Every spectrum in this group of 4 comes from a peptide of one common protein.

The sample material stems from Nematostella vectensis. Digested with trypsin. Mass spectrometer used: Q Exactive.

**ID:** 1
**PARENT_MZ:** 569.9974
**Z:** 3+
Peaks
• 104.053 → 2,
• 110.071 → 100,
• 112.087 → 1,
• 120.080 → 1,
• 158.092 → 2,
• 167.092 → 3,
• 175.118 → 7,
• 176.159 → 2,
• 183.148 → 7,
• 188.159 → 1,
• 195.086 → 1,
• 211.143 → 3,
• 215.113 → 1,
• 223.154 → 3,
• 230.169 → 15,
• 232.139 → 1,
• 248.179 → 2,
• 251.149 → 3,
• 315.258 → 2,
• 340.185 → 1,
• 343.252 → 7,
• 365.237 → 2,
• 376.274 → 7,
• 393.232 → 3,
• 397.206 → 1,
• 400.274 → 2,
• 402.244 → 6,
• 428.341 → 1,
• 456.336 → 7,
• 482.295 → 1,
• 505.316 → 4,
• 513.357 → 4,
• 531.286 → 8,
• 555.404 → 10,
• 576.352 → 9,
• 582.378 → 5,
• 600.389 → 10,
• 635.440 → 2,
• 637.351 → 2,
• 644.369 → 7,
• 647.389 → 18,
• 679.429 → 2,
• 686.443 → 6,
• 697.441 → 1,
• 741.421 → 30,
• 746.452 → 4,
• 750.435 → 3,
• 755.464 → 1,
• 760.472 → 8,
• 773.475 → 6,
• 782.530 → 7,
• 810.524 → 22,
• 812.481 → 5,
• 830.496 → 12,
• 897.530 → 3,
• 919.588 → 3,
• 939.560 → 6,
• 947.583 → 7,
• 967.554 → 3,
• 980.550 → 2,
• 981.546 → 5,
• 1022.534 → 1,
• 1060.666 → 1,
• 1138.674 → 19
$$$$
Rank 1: (tmt)-LIVMSGHPLEGIGR
Match confidence: 99%
Fragment annotation: immonium H at 110.071 | y7 at 741.421 | intact tag at 230.169 | b6 at 830.496 | b3 at 555.404 | y5 at 531.286 | b2 at 456.336 | b1 at 343.252 | internal PL-CO at 183.148 | y6 at 644.369 | y1 at 175.118 | a7 at 939.560 | b5 at 773.475 | y4 at 402.244 | b4 at 686.443 | b6-H2O at 812.481 | b7 at 967.554 | internal GH-CO at 167.092 | internal PL at 211.143 | a1 at 315.258 | y1-NH3 at 158.092 | immonium M at 104.053 | internal PLEG at 397.206 | immonium R-NH3 at 112.087 | internal PLE at 340.185 | y2-NH3 at 215.113 | y10 at 1022.534 | a2 at 428.341 | y2 at 232.139 | internal GH at 195.086 | b5-H2O at 755.464

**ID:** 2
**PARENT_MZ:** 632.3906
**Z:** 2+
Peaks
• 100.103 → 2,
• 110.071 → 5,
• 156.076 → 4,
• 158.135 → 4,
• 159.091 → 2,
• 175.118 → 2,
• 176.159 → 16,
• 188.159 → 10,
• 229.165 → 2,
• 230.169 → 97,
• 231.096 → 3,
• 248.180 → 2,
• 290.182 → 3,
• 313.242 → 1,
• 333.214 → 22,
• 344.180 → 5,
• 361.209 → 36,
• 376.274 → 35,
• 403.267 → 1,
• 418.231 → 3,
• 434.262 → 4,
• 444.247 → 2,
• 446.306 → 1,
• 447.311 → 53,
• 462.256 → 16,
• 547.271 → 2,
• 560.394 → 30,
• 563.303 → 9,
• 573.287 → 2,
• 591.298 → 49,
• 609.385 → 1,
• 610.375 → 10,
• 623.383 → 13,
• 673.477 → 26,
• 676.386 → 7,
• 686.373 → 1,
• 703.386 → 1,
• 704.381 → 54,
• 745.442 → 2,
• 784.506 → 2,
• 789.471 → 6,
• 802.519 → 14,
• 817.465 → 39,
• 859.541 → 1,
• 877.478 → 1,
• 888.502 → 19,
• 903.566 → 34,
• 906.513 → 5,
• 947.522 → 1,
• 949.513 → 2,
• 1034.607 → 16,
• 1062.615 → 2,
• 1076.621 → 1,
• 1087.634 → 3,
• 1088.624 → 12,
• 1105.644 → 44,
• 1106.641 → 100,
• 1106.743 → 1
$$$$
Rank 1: (tmt)-MTELIAK(tmt)
Match confidence: 99%
Fragment annotation: intact tag at 230.169 | b4 at 704.381 | y2 at 447.311 | b3 at 591.298 | b5 at 817.465 | b1 at 361.209 | y1 at 376.274 | y6 at 903.566 | y3 at 560.394 | y4 at 673.477 | a1 at 333.214 | b6 at 888.502 | b2 at 462.256 | y5 at 802.519 | precursor-H2O++ at 623.383 | a3 at 563.303 | a4 at 676.386 | a5 at 789.471 | internal TEL at 344.180 | a2 at 434.262 | internal TE at 231.096 | b3-H2O at 573.287 | y5-H2O at 784.506 | b2-H2O at 444.247 | b4-H2O at 686.373

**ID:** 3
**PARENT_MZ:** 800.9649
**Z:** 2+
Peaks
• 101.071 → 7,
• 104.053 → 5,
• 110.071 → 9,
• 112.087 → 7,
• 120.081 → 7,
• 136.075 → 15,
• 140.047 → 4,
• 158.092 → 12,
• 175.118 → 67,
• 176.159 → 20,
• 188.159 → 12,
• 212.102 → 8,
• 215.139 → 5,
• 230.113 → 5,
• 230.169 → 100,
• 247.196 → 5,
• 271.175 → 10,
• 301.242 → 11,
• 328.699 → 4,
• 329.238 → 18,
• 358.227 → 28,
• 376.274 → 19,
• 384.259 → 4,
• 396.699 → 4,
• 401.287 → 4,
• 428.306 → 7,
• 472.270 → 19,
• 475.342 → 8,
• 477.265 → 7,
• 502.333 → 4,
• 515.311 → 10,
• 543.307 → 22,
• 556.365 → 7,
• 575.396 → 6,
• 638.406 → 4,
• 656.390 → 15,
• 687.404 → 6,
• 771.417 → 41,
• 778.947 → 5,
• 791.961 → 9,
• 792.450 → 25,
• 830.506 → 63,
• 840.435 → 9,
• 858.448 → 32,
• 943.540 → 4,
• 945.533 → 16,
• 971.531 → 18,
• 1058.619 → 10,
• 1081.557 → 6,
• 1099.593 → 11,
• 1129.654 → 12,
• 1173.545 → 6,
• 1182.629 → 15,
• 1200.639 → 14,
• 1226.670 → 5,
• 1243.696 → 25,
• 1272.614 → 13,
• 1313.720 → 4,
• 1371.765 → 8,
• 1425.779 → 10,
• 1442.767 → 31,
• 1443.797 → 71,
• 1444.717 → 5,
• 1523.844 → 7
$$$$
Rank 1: (tmt)-QNAIDSIQTLLR
Match confidence: 99%
Fragment annotation: intact tag at 230.169 | y1 at 175.118 | y7 at 830.506 | b5 at 771.417 | b6 at 858.448 | b1 at 358.227 | y11 at 1243.696 | precursor-NH3++ at 792.450 | b3 at 543.307 | b2 at 472.270 | b7 at 971.531 | y8 at 945.533 | b4 at 656.390 | b9-H2O at 1182.629 | b9 at 1200.639 | y1-NH3 at 158.092 | y10 at 1129.654 | b8 at 1099.593 | y2-NH3 at 271.175 | a3 at 515.311 | y9 at 1058.619 | precursor-H2O++ at 791.961 | b6-H2O at 840.435 | internal QT-H2O at 212.102 | immonium Q at 101.071 | immonium R-NH3 at 112.087 | internal TL at 215.139 | y11-NH3 at 1226.670 | internal QT at 230.113 | y3-NH3 at 384.259 | y4 at 502.333 | y3 at 401.287 | b10 at 1313.720 | a7 at 943.540

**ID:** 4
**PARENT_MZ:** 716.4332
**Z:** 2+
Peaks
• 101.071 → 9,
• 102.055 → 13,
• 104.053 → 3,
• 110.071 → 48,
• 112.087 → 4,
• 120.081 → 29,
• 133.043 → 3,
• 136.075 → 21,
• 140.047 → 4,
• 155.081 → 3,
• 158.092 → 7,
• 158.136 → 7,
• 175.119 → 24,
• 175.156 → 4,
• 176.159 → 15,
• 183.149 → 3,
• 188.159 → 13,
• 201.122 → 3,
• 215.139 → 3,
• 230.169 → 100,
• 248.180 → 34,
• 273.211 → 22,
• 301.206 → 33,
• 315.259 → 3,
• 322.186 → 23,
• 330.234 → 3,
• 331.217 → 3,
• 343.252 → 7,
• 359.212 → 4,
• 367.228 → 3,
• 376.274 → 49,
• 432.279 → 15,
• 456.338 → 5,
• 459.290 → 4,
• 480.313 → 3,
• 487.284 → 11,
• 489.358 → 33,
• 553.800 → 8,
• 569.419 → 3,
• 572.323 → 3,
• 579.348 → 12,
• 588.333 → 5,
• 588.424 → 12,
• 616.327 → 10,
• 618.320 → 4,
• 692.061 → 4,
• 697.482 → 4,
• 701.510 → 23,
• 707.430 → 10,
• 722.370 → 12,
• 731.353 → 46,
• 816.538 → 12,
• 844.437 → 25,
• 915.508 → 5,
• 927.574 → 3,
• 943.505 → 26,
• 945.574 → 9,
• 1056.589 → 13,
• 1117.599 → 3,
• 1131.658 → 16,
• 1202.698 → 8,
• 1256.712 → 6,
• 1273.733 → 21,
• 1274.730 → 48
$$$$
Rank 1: (tmt)-AWEDLVLK(tmt)
Match confidence: 99%
Fragment annotation: intact tag at 230.169 | y1 at 376.274 | b4 at 731.353 | y2 at 489.358 | b1 at 301.206 | b6 at 943.505 | b5 at 844.437 | y4 at 701.510 | a1 at 273.211 | y7 at 1131.658 | immonium E at 102.055 | b7 at 1056.589 | y3 at 588.424 | y5 at 816.538 | b2 at 487.284 | b3 at 616.327 | precursor-H2O++ at 707.430 | y6 at 945.574 | a6 at 915.508 | a3 at 588.333 | a2 at 459.290 | y6-H2O at 927.574

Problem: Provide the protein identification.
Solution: Maestro heat-like repeat-containing protein family member 1 (NEMVEDRAFT_v1g89449, A7RPZ1).

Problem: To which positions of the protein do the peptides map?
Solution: LIVMSGHPLEGIGR (426-439), AWEDLVLK (487-494), MTELIAK (686-692), QNAIDSIQTLLR (861-872).

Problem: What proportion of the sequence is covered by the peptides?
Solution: 41 of 1495 residues, which is 3%.